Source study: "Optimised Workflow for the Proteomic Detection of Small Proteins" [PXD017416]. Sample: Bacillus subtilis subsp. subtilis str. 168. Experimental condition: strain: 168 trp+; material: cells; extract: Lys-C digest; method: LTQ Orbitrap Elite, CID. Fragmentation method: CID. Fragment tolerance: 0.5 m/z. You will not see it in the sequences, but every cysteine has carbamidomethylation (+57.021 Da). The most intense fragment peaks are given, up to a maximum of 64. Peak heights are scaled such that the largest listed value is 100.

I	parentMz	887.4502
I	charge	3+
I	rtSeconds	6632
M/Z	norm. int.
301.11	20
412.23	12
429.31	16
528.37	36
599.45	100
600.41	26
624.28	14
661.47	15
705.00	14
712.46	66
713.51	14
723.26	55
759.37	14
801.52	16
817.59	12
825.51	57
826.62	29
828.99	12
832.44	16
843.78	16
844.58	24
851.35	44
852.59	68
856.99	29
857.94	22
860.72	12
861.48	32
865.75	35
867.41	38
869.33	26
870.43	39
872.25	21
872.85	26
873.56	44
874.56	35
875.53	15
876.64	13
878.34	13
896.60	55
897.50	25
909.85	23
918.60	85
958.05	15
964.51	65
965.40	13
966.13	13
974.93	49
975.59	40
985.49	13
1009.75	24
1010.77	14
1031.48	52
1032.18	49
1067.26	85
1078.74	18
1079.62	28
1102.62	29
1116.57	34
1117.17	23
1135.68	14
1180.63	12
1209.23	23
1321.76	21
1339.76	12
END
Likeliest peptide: [Carbamyl]-EHAAGDVQIDNQSDQIALLAVQGPK (likely)
Observed mass: 2659.329 Da
Fragment matches: 301.11 = y3 | 412.23 = y4-NH3 | 429.31 = y4 | 528.37 = y5 | 599.45 = y6 | 600.41 = y6 iso1 | 624.28 = b6 | 661.47 = b12++ or y13-H2O++ | 705.00 = b13++ | 712.46 = y7 | 713.51 = y7 iso1 | 723.26 = b7 | 817.59 = b15-H2O++ | 825.51 = y8 | 851.35 = b8 | 896.60 = y9 | 897.50 = y9 iso1 | 918.60 = b17++ | 964.51 = b9 | 965.40 = b9 iso1 | 966.13 = b18-H2O++ | 974.93 = b18++ | 1009.75 = y10 | 1010.77 = y10 iso1 | 1031.48 = b19++ | 1067.26 = b20++ | 1079.62 = b10 | 1116.57 = b21++ | 1180.63 = b22++ | 1209.23 = b23++ | 1321.76 = b12 or y13-H2O | 1339.76 = y13